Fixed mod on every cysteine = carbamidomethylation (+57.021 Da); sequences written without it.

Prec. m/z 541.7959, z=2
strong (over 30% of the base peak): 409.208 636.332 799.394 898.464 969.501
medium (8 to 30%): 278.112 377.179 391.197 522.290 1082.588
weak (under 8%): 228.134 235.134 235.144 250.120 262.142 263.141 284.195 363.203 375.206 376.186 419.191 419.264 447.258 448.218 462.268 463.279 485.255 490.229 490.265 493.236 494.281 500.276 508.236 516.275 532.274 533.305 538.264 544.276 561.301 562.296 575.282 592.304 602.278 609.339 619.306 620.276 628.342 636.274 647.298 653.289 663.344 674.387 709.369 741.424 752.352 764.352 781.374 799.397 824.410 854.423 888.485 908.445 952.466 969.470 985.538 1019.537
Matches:
1. LAVYNIFDK (confidence 0.99)
PTMs: none
Monoisotopic mass: 1081.5808 Da
Precursor mass error: -3.3 ppm
Explained intensity: 67%
Backbone bonds with an ion: 7 of 8
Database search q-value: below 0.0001
Measured neutral mass: 1081.577 Da
Residues the ladder does not order: D8-K9
Peak assignments: internal NI = 228.13, internal VY-CO = 235.14, y2 = 262.14, internal VY = 263.14, internal YN = 278.11, b3 = 284.20, internal IFD = 376.19, internal VYN = 377.18, y3-H2O = 391.20, y3 = 409.21, a4 = 419.26, b4 = 447.26, internal AVYN = 448.22, y8^2 = 485.26, internal NIFD = 490.23, internal VYNI = 490.27, y4 = 522.29, a5 = 533.31, internal YNIF = 538.26, b5-NH3 = 544.28, b5 = 561.30, y5-NH3 = 619.31, y5 = 636.33, b6 = 674.39, y6 = 799.40, y7 = 898.46, y8-NH3 = 952.47, y8 = 969.50, prec = 1082.59

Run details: Sample source (organism): Akkermansia muciniphila ATCC BAA-835. The sample: strain: ATCC BAA-835; treatment: monoculture; medium: BHI base medium; material: cell pellet; time: 24 h. Enzyme: trypsin. Analysis was carried out on timsTOF Pro.